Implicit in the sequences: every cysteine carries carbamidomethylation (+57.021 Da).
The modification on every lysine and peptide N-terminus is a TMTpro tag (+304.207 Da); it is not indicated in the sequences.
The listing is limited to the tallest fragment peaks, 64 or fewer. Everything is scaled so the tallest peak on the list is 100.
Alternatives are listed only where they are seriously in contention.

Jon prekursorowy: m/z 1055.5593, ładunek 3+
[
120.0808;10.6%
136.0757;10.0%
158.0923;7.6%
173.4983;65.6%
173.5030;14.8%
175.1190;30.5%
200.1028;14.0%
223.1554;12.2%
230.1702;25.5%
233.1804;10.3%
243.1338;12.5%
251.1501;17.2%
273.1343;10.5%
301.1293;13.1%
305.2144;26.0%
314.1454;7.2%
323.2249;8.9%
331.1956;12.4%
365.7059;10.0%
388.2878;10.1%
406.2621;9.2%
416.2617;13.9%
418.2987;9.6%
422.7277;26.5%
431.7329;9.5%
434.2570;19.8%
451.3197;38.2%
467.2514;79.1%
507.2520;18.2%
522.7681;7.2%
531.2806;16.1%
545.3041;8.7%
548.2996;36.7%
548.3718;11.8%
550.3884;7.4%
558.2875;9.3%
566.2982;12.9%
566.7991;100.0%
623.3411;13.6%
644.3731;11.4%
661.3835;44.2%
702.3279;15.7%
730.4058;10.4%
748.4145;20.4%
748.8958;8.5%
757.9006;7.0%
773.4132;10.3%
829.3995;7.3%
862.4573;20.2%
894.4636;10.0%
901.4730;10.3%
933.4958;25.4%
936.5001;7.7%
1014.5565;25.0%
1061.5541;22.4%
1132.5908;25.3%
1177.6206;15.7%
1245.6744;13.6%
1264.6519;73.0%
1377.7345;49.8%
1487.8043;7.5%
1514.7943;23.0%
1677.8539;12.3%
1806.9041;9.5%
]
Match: ENISNAQALLEYHLSYLQEVEQLR
ID confidence: 0.99
Modifications: only the fixed ones | Formula: C134[13C]7H223N35[15N]2O45 | Theoretical neutral mass: 3163.6474 Da | Bonds covered: 22 of 23 | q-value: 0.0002
Fragment matches: 175.1190 is y(1) | 416.2617 is y(3) | 545.3041 is y(4) | 644.3731 is y(5) | 773.4132 is y(6) | 901.4730 is y(7) | 1014.5565 is y(8) | 1177.6206 is y(9) | 1264.6519 is y(10) | 1377.7345 is y(11) | 1514.7943 is y(12) | 757.9006 is y(12)^2 | 1677.8539 is y(13) | 1806.9041 is y(14) | 434.2570 is b(1) | 548.2996 is b(2) | 661.3835 is b(3) | 748.4145 is b(4) | 862.4573 is b(5) | 933.4958 is b(6) | 1061.5541 is b(7) | 1132.5908 is b(8) | 1245.6744 is b(9) | 1487.8043 is b(11) | 894.4636 is b(13)^2 | 158.0923 is y(1)-NH3 | 748.8958 is y(12)-H2O^2 | 730.4058 is b(4)-H2O | 406.2621 is a(1) | 200.1028 is int AQ | 223.1554 is int HL-CO | 243.1338 is int LE | 251.1501 is int HL | 273.1343 is int YH-CO | 301.1293 is int YH | 314.1454 is int NAQ | 136.0757 is imm(Y) | 305.2144 is intact tag

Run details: Sample: Rattus norvegicus. Experimental condition: material: whole brain. The digest was prepared with trypsin. MS2 spectra: HCD, acquired on Orbitrap Fusion.